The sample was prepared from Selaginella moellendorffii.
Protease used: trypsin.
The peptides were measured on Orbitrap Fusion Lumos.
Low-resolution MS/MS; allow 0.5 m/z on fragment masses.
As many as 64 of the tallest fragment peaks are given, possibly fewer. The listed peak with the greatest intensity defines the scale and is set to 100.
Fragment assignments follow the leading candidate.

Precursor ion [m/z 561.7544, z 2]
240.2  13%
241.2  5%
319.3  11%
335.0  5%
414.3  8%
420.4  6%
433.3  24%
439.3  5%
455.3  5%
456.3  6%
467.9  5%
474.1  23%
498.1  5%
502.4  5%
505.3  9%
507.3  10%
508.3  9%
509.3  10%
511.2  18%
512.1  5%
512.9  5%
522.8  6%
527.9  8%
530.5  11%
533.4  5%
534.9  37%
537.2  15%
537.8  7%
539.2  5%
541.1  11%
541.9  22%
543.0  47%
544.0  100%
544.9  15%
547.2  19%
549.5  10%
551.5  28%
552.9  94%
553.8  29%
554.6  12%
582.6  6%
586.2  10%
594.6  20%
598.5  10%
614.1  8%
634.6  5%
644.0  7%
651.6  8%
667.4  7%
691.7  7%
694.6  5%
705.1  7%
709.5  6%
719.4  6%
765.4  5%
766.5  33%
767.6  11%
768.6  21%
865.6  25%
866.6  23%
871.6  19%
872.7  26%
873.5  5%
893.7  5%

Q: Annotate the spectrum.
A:
319.3,y3
420.4,y4
507.3,y5
594.6,y6
709.5,y7
766.5,y8
865.6,y9
433.3,y9++
414.3,b4
240.2,b2-H2O
511.2,b5-H2O
598.5,b6-H2O
552.9,p-H2O++
512.1,b5-H2O isotope
767.6,y8 isotope

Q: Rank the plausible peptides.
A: EQVGDSSTGSR
Confidence in the match: secure

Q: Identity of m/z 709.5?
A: m/z 709.5 is due to y7, that is, the last 7 residues (DSSTGSR), charge 1+.